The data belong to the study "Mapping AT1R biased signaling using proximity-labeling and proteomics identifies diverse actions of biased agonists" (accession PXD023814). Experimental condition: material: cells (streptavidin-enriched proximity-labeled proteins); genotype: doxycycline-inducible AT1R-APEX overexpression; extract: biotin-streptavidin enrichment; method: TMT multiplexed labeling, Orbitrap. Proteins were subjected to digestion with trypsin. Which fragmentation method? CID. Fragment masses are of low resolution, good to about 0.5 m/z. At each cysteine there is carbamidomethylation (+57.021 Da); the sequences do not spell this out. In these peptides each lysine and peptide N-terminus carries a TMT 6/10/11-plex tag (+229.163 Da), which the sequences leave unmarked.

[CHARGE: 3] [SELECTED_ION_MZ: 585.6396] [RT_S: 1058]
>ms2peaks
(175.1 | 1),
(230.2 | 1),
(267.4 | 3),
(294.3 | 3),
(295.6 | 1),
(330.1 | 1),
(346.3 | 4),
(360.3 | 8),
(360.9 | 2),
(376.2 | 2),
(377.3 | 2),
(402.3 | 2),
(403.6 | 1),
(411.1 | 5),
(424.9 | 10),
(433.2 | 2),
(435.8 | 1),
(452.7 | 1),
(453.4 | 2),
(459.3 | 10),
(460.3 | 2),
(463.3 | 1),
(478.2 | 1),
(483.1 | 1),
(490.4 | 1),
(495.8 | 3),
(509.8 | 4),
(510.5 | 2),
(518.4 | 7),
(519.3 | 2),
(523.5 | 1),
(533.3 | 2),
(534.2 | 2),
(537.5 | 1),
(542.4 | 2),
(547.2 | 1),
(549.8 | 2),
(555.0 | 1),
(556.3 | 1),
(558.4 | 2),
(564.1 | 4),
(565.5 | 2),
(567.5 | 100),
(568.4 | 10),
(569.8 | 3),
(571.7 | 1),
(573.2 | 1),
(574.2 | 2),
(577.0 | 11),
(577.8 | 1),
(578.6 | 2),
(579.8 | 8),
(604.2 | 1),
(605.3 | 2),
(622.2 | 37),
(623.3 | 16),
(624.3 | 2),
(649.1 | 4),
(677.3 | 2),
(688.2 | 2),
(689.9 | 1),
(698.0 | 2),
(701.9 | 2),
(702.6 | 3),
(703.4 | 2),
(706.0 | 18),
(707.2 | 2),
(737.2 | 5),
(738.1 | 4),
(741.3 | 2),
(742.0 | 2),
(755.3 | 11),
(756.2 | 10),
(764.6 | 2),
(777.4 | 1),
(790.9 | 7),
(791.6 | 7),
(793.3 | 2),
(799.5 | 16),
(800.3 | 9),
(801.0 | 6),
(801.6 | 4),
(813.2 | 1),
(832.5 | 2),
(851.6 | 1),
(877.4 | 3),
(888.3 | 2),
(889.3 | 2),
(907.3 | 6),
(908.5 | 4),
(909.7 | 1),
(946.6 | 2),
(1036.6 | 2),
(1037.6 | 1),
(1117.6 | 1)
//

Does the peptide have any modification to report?
Negative.

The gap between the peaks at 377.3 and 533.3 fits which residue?
With a residue mass of 156.1, arginine (R) matches the gap of 156.0.

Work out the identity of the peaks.
402.3: y4 | 459.3: y5 | 622.2: y6 | 737.2: y7 | 907.3: y9 | 1036.6: y10 | 377.3: b1 | 533.3: b2 | 424.9: b5^2 | 567.5: b8^2 | 677.3: b10^2 | 706.0: b11^2 | 755.3: b12^2 | 790.9: b13^2 | 888.3: b6-17 | 460.3: y5 isotope | 623.3: y6 isotope | 889.3: b6-17 isotope | 908.5: y9 isotope | 1037.6: y10 isotope

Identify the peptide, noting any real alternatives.
FRGEEGLDYGGVAR
Match confidence: 99%
Close rivals: none

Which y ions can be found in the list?
y4, y5, y6, y7, y9 and y10.

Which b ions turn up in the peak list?
b1, b2, b5, b8, b10, b11, b12 and b13.